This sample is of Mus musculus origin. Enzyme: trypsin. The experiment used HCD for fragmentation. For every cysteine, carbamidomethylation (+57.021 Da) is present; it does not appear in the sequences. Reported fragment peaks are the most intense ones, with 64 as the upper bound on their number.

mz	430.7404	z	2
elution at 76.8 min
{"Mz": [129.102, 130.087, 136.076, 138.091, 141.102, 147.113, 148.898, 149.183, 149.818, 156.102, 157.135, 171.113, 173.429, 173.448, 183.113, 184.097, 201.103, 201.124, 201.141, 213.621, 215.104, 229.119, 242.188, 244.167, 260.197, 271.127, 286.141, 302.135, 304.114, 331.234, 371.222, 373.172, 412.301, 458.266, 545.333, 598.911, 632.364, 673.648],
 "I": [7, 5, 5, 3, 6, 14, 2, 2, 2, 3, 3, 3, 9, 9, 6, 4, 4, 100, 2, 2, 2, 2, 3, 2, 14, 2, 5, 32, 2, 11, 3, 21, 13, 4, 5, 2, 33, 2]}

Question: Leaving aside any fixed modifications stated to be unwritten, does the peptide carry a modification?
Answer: No, there is none to report.

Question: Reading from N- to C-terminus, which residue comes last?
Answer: That is lysine (K).

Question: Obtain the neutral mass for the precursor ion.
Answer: 859.466 Da, obtained as 2 × (m/z − 1.00728).

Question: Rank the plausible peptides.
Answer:
1) DLSDVALK	near certain

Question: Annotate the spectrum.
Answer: 201.124 [a2+], 632.364 [y6+], 302.135 [internal-SDV], 373.172 [internal-SDVA], 147.113 [y1+], 260.197 [y2+], 331.234 [y3+], 129.102 [y1-H2O+], 130.087 [y1-NH3+], 545.333 [y5+], 286.141 [internal-DVA], 242.188 [y2-H2O+], 171.113 [internal-VA], 229.119 [b2+], 215.104 [internal-DV]

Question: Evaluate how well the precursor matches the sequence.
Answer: Taking 430.7398 as the calculated m/z, the error equals +1.3 ppm.